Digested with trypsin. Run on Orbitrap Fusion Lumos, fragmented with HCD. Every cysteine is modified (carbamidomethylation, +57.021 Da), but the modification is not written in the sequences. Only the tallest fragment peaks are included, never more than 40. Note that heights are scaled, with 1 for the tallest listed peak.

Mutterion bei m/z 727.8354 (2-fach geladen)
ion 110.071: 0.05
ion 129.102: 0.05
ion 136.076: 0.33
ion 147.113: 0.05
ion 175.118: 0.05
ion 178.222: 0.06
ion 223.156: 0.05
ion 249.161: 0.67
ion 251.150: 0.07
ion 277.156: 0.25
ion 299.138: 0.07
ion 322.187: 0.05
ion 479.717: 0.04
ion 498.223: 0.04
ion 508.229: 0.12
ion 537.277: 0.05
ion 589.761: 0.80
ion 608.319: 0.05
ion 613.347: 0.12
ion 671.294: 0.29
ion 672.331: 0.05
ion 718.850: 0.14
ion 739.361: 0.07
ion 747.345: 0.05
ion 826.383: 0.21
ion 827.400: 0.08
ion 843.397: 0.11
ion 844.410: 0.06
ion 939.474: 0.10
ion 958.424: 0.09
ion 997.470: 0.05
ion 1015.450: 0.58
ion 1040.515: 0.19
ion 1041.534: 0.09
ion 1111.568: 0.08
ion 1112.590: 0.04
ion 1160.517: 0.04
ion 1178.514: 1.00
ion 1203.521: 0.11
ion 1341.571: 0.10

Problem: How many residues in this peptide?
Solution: The peptide is 11 residues long.

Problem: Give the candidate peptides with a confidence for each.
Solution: LYYGDDDKYFR (99%)

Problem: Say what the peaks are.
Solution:
immonium Y 136.08
y1 175.12
a2 249.16
b2 277.16
y2 322.19
y7^2+ 479.72
y8^2+ 508.23
y9^2+ 589.76
y4 613.35
y10^2+ 671.29
y6-NH3 826.38
y6 843.40
y7 958.42
y8 1015.45
y9-H2O 1160.52
y9 1178.51
y10 1341.57

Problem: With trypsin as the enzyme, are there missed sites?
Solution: Missed sites: 1, after K8.

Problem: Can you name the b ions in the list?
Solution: b2.

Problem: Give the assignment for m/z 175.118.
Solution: m/z 175.118 is labelled y1, which refers to the last residue (R), charge 1+.